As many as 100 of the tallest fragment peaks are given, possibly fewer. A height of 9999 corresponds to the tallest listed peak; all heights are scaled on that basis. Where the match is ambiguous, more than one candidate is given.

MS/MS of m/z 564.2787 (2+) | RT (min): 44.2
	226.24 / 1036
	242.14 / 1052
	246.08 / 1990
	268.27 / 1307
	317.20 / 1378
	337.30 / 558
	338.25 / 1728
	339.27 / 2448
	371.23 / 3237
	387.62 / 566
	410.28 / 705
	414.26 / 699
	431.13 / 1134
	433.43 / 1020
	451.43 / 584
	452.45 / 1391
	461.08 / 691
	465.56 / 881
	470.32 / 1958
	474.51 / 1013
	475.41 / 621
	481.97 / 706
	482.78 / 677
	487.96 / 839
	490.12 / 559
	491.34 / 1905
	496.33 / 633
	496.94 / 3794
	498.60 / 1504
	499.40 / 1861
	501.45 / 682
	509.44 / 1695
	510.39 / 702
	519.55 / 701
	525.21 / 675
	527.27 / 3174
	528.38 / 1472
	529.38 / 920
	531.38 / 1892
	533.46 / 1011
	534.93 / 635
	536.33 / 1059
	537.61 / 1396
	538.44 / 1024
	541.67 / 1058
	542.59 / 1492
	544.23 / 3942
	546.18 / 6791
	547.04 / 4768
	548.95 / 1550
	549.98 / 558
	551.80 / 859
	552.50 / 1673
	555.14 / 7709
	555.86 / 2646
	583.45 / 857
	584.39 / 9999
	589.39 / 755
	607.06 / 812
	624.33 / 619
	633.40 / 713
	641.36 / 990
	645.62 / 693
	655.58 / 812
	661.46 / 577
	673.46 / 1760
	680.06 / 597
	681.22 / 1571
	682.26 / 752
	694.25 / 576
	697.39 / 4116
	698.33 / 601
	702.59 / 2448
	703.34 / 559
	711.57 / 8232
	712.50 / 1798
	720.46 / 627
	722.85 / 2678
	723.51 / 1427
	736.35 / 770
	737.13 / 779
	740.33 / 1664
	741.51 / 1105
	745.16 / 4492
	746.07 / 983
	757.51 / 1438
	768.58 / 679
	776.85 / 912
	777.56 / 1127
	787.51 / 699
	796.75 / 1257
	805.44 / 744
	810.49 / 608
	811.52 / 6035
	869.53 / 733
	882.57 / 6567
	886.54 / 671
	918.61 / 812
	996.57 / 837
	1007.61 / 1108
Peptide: MNANINVEGR[+10.0083]
Confidence: 0.99
Precursor mass error: -0.0 ppm | Matched intensity: 35% | Cleavages seen: 8 of 9 | Protein match: UDP-N-acetylglucosamine 1-carboxyvinyltransferase 1 (murA1, Q931H5) | Residues: 344-353 | Protein's organism: Staphylococcus aureus | Measured neutral mass: 1126.543 Da | Order not fixed by the main ion series: G9-R10
Matched peaks:
mz,ion
242.14,y2
246.08,b2
317.20,b3
371.23,y3
414.26,b4-NH3
431.13,b4
470.32,y4
527.27,b5-NH3
528.38,b5-NH3 iso1
544.23,b5
555.14,precursor-H2O++
584.39,y5
641.36,b6-NH3
697.39,y6
698.33,y6 iso1
757.51,b7
811.52,y7
882.57,y8
886.54,b8
996.57,y9

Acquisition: Source organism: Staphylococcus aureus subsp. aureus str. Newman. The peptides come from proteins digested with trypsin. MS2 fragmentation method: CID. Fragments were measured at unit resolution, so match them within 0.5 m/z.